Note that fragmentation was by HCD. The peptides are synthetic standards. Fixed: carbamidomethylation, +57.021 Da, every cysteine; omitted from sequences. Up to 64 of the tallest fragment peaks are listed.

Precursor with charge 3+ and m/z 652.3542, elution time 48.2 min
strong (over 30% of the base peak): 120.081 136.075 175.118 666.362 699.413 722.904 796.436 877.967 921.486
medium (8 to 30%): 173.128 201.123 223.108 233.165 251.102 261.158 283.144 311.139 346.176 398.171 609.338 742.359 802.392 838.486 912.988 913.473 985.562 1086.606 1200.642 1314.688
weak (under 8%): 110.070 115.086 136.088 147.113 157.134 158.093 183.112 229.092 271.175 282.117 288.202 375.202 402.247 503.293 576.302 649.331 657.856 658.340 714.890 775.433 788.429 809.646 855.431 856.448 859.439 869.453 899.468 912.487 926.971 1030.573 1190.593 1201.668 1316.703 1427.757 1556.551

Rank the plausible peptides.
ISYFLNNTFRPVTNLR
Certainty: almost certain, 99%
Competing matches: none

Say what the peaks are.
m/z 120.081: Imm-F
m/z 136.075: Imm-Y
m/z 158.093: y1-NH3
m/z 173.128: a2
m/z 175.118: y1
m/z 183.112: b2-H2O
m/z 201.123: b2
m/z 223.108: internal SY-CO
m/z 229.092: internal NN
m/z 233.165: internal FL-CO
m/z 251.102: internal SY
m/z 261.158: internal FL
m/z 271.175: y2-NH3
m/z 283.144: internal YF-CO
m/z 288.202: y2
m/z 311.139: internal YF
m/z 346.176: b3-H2O
m/z 375.202: internal FLN
m/z 398.171: internal SYF
m/z 402.247: y3
m/z 503.293: y4
m/z 609.338: y10²⁺
m/z 666.362: y11²⁺
m/z 699.413: y6
m/z 722.904: y12²⁺
m/z 796.436: y13²⁺
m/z 838.486: y7-NH3
m/z 869.453: y14-NH3²⁺
m/z 877.967: y14²⁺
m/z 912.487: y15-H2O²⁺
m/z 912.988: y15-H2O²⁺+i
m/z 921.486: y15²⁺
m/z 985.562: y8-NH3
m/z 1086.606: y9-NH3
m/z 1200.642: y10-NH3
m/z 1314.688: y11-NH3

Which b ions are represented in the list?
b2.

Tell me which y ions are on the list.
y1, y2, y3, y4, y6, y10, y11, y12, y13, y14 and y15.

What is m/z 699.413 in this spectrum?
That peak, m/z 699.413, is y6: the last 6 residues (PVTNLR), charge 1+.